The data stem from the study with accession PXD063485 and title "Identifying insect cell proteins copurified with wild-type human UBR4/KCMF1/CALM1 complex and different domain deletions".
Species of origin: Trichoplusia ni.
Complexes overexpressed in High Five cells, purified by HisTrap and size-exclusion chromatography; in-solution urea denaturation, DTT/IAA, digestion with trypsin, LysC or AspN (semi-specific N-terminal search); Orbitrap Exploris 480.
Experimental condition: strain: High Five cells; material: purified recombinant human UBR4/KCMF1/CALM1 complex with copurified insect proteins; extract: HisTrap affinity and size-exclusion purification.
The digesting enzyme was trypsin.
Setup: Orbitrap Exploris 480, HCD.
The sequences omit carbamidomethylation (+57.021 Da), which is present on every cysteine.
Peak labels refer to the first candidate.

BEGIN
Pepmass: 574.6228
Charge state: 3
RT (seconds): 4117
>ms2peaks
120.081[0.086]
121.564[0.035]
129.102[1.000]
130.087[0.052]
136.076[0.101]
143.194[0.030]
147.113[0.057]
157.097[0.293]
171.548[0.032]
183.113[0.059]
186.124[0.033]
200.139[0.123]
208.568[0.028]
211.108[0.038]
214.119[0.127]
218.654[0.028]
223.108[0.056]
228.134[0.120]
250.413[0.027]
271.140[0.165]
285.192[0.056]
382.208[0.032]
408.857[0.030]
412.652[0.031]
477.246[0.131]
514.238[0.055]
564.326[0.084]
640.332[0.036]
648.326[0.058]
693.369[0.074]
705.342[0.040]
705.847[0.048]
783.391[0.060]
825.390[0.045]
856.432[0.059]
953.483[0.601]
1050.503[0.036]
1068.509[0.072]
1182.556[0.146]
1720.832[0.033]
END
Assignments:
- 147.113: y1 +K
- 564.326: y4 +NFR
- 693.369: y5 +E
- 856.432: y6 +Y
- 953.483: y7 +P
- 477.246: y7 2+
- 1068.509: y8 +D
- 1182.556: y9 +N
- 648.326: y10 2+ +L
- 705.342: y11 2+ +N
- 783.391: y13 2+ +GV
- 157.097: b2 +GV
- 214.119: b3 +G
- 130.087: y1-NH3
- 1050.503: y8-H2O
- 129.102: a2
- 186.124: a3
- 200.139: internal NL-CO
- 228.134: internal NL
- 271.140: internal GVN
- 120.081: F immonium
- 136.076: Y immonium
- 705.847: y11 2+ M+1
Likeliest peptide: GVGVNLNDPYENFRK
ID confidence: 99%
Modifications: none; Formula: C76H116N22O24; Calculated mass: 1720.8533 Da; Cleavages seen: 11 of 14; Precursor neutral mass: 1720.847 Da